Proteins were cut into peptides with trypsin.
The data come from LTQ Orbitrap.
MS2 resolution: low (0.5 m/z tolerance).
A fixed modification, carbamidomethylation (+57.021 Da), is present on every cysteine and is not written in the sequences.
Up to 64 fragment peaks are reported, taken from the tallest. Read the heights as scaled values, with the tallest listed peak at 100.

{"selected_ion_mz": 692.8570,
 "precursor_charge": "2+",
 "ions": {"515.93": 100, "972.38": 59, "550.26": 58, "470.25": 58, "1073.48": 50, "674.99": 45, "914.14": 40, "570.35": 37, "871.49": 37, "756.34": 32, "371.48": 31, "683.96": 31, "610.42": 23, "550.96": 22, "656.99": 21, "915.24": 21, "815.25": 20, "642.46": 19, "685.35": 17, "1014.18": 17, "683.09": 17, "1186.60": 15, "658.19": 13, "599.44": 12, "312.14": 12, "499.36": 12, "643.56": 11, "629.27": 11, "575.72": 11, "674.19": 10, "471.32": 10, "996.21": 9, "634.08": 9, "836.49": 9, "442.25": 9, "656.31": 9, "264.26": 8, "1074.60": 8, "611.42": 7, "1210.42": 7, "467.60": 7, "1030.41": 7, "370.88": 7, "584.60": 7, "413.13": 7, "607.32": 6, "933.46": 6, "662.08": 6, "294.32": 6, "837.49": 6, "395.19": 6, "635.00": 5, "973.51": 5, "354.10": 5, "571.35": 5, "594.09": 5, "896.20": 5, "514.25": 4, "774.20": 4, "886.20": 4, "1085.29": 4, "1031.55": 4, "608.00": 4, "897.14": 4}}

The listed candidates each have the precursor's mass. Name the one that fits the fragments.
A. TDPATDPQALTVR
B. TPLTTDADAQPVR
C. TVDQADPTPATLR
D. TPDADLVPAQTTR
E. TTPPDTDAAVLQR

B, sequence TPLTTDADAQPVR. The b and y ion matches total 4 for A, 19 for B, 5 for C, 4 for D and 4 for E.

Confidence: 0.99
Ion assignments: y(4) 499.36, y(5) 570.35, y(6) 685.35, y(7) 756.34, y(8) 871.49, y(9) 972.38, y(10) 1073.48, y(11) 1186.60, y(12)^2 642.46, b(3) 312.14, b(4) 413.13, b(5) 514.25, b(6) 629.27, b(8) 815.25, b(12) 1210.42, y(3)-NH3 354.10, b(4)-H2O 395.19, precursor-H2O^2 683.96, y(5) isotope 571.35, y(9) isotope 973.51, y(10) isotope 1074.60